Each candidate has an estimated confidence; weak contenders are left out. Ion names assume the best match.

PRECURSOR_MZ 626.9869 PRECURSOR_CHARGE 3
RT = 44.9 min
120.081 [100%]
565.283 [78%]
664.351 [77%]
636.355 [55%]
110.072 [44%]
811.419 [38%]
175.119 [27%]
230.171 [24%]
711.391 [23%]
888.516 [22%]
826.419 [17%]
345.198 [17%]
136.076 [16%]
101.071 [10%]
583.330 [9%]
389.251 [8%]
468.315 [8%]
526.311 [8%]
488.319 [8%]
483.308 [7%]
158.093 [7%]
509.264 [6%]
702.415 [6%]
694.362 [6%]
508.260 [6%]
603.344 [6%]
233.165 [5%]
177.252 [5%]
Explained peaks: imm(F) 120.081 | b3 565.283 | b4 664.351 | a4 636.355 | imm(H) 110.072 | b5 811.419 | y1 175.119 | intact tag 230.171 | y6 711.391 | y7 826.419 | b1 345.198 | imm(Y) 136.076 | imm(Q) 101.071 | y5 583.330 | y3 389.251 | y4 526.311 | y1-NH3 158.093 | y6-NH3 694.362 | b2 508.260
Candidates: {"(+229.16)-DYGVFLEDQGHTLR": 0.99}
Chemical formula: C81[13C]4H128N21[15N]O26
Monoisotopic mass: 1877.9475 Da
Precursor error: -4.6 ppm
Matched intensity: 89%
Observed mass: 1877.939 Da

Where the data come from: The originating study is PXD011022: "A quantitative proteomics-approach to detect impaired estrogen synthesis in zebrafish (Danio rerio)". Sample origin: Danio rerio. Experimental condition: material: liver; time: 21 days exposure. Peptides were produced with trypsin as the protease. Recorded on Q Exactive.